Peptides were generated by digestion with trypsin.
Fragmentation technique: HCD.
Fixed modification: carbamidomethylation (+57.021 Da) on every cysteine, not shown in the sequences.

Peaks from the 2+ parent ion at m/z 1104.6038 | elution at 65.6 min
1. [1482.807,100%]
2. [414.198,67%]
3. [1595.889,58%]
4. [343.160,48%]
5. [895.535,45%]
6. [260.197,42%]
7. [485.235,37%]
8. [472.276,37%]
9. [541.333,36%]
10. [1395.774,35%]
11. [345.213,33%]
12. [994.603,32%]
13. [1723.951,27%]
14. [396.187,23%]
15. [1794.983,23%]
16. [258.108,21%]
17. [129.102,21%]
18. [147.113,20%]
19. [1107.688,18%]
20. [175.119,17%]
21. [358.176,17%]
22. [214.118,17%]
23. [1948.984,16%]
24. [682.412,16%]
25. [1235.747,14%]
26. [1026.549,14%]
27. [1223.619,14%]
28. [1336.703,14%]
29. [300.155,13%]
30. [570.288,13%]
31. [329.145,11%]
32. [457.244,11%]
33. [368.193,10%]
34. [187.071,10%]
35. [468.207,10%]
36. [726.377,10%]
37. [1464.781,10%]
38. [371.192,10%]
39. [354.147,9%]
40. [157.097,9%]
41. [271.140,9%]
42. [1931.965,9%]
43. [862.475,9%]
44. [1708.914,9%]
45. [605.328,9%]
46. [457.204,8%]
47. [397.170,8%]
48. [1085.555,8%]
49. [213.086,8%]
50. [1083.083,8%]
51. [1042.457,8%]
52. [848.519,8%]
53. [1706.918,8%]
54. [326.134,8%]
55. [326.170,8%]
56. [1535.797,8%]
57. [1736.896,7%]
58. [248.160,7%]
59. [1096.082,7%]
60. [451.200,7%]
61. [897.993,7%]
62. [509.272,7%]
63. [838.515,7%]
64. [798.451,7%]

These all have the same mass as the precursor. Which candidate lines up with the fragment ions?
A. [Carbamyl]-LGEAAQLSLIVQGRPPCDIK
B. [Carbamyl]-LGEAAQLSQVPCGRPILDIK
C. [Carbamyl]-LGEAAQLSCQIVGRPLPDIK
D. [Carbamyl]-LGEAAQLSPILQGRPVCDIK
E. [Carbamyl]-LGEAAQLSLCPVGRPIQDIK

C, [Carbamyl]-LGEAAQLSCQIVGRPLPDIK. Matched b and y fragment ions: 18 for A, 18 for B, 26 for C, 18 for D and 18 for E.

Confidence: 99%
What each peak is: y1+ at 147.113; y2+ at 260.197; y4+ at 472.276; y6+ at 682.412; y7+ at 838.515; y8+ at 895.535; y9+ at 994.603; y10+ at 1107.688; y11+ at 1235.747; y12+ at 1395.774; y13+ at 1482.807; y14+ at 1595.889; y14++ at 798.451; y15+ at 1723.951; y15++ at 862.475; y16+ at 1794.983; y16++ at 897.993; y19++ at 1026.549; b1+ at 157.097; b2+ at 214.118; b3+ at 343.160; b4+ at 414.198; b5+ at 485.235; b7+ at 726.377; b16+ at 1736.896; b18+ at 1948.984; y15-NH3+ at 1706.918; b4-H2O+ at 396.187; b18-NH3+ at 1931.965; a1+ at 129.102; a16+ at 1708.914; prec-NH3++ at 1096.082; int GE at 187.071; int PD at 213.086; int GEA at 258.108; int AAQ at 271.140; int LPD at 326.170; int GEAA at 329.145